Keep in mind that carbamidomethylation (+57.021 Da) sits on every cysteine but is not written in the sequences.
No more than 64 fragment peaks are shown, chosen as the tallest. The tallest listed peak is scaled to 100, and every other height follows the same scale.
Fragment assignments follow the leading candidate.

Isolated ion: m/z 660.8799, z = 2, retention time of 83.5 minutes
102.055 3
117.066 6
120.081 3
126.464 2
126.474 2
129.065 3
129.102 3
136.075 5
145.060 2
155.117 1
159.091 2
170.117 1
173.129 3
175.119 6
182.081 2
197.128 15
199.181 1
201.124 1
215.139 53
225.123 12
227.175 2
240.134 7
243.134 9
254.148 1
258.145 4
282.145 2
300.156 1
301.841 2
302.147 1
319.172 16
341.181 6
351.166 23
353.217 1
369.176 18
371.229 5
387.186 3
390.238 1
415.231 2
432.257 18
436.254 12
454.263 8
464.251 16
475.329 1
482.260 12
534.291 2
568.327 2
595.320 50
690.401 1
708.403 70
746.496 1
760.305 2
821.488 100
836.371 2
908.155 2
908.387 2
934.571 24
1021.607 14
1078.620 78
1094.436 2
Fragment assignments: y1 +R at 175.119; y3 +GS at 319.172; y4 +L at 432.257; y5 +Y at 595.320; y6 +L at 708.403; y7 +L at 821.488; y8 +I at 934.571; y9 +S at 1021.607; y10 +G at 1078.620; b2 +EI at 243.134; b3 +G at 300.156; b4 +S at 387.186; y3-17 at 302.147; y4-17 at 415.231; b2-18 at 225.123; b3-18 at 282.145; b4-18 at 369.176; b5-18 at 482.260; a1 at 102.055; a2 at 215.139; GS-28 internal at 117.066; GS internal at 145.060; SI-28 internal at 173.129; IL-28 internal at 199.181; SI internal at 201.124; IL internal at 227.175; IGS-18 internal at 240.134; IGS internal at 258.145; IGSI internal at 371.229; LLY internal at 390.238; imm Y at 136.075
Top candidate: EIGSILLYLGSR
ID confidence: 99%
Not ruled out: none found
Modified residues: none; Mass error: +0.3 ppm; Share of listed intensity explained: 81%; From protein: assimilatory sulfite reductase (NADPH) (SMACR_00661, A0A8S8ZWQ2); Organism: Sordaria macrospora; Order not fixed by the main ion series: E1-I2, G10-S11

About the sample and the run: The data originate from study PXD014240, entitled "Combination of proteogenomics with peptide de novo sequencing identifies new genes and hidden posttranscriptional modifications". The sample is from Sordaria macrospora. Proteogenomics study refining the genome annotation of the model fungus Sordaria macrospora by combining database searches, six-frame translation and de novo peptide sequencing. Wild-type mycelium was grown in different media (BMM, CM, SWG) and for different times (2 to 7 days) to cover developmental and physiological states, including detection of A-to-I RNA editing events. Digestion: trypsin.